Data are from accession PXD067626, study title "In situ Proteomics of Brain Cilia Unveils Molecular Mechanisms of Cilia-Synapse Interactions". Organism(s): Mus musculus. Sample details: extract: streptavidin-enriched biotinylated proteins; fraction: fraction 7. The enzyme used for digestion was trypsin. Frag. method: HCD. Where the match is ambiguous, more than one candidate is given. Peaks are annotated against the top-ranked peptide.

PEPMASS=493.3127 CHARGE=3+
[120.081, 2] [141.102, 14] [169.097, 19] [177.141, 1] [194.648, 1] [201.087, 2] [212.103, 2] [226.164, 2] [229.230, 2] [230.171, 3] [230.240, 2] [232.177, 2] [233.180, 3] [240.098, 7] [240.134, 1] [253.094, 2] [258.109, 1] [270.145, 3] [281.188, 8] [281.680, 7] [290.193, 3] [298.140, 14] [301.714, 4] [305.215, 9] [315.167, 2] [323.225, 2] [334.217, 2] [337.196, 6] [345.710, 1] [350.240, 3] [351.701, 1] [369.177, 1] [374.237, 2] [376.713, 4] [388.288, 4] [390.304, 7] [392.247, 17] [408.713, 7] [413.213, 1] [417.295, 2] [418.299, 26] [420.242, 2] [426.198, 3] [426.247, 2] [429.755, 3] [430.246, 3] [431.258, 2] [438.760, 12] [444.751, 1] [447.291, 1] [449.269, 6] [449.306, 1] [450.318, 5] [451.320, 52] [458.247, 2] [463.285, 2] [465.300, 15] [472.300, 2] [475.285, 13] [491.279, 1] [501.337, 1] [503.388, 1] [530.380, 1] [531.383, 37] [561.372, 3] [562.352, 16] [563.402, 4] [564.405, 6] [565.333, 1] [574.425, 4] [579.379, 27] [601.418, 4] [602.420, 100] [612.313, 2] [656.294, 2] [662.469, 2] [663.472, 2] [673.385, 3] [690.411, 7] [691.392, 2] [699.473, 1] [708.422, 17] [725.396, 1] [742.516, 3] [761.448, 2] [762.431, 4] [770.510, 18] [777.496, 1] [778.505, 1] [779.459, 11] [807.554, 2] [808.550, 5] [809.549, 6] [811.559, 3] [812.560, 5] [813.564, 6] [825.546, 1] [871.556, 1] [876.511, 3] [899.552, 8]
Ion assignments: y1 (451.32), y1(2+) (226.16), y2 (579.38), y2(2+) (290.19), y3 (708.42), y4 (779.46), y5 (876.51), y5(2+) (438.76), b1 (418.30), b2 (531.38), b3 (602.42), b4 (699.47), b5 (770.51), b6 (899.55), y2-18 (561.37), y2-17 (562.35), y2-17(2+) (281.68), y3-18 (690.41), y3-17 (691.39), y3-18(2+) (345.71), y4-18 (761.45), y4-17 (762.43), y5-18(2+) (429.76), y5-17(2+) (430.25), a1 (390.30), a2 (503.39), a3 (574.43), a5 (742.52), a6 (871.56), int. AP-28 (141.10), int. AP (169.10), int. AE (201.09), int. EQ-18 (240.10), int. APA (240.13), int. EQ (258.11), int. PAE (298.14), int. APAE (369.18), int. PAEQ (426.20), tag ion (305.22)
Best match: [TMTpro]-IIAPAEQK[TMTpro]
Assignment confidence: confident, 99%
Modified residues: a TMTpro tag on the N-terminus and a TMTpro tag on K8
Share of listed intensity explained: 69%
Cleavages seen: 7 of 7
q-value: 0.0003
From protein: Cytoplasmic dynein 2 heavy chain 1 (Dync2h1, Q45VK7)
Protein positions: 391-398
Organism: Mus musculus
Order not fixed by the main ion series: none